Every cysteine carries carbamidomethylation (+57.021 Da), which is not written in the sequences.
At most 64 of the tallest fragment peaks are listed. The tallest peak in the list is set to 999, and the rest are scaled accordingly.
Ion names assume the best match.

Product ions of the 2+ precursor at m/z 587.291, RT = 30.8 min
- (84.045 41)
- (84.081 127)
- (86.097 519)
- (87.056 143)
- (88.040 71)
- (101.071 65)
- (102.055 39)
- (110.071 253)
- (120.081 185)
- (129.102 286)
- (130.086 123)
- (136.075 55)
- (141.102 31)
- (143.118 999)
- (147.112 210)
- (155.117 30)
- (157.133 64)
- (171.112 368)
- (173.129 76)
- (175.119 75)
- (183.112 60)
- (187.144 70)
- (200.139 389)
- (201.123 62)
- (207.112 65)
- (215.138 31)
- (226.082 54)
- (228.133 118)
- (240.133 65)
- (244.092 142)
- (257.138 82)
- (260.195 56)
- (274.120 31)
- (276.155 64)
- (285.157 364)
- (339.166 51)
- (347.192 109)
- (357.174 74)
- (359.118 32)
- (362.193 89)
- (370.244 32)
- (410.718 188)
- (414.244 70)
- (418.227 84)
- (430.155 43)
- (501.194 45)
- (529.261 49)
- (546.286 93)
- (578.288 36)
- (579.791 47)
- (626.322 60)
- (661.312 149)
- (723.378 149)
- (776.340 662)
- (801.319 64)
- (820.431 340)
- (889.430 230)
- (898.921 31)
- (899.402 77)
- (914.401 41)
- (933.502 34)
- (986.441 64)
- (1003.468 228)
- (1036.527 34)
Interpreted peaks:
mz,ion
147.11,y1
276.16,y2
347.19,y3
418.23,y4
546.29,y5
661.31,y6
776.34,y7
889.43,y8
1003.47,y9
171.11,b2
285.16,b3
129.10,y1-H2O
130.09,y1-NH3
529.26,y5-NH3
986.44,y9-NH3
143.12,a2
578.29,parent-H2O++
200.14,int(IN-CO)
228.13,int(IN)
244.09,int(DQ)
359.12,int(DDQ)
430.16,int(DDQA)
84.05,imm(E-H2O)
84.08,imm(K-NH3)
86.10,imm(L/I)
87.06,imm(N)
88.04,imm(D)
101.07,imm(Q)
102.06,imm(E)
Proposed sequence: GINIDDQAAEK
Confidence in the match: 0.99
Next best: none found
PTMs: none
Formula: C48H80N14O20
Theoretical neutral mass: 1172.5673 Da
Intensity explained: 68%
Protein match: Leucine-rich PPR motif-containing protein, mitochondrial (A0A7M7LV84)
Protein's organism: Nasonia vitripennis
Measured neutral mass: 1172.567 Da

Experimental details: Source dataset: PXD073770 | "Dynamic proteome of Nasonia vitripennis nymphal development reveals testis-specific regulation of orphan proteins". The sample material stems from Nasonia vitripennis. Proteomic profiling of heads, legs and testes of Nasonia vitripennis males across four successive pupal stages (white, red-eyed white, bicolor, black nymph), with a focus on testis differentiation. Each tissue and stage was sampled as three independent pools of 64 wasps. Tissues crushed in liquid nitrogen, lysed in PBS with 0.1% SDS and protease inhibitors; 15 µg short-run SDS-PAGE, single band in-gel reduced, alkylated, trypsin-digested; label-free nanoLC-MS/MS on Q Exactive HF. For digestion, trypsin was used. MS used: Q Exactive HF.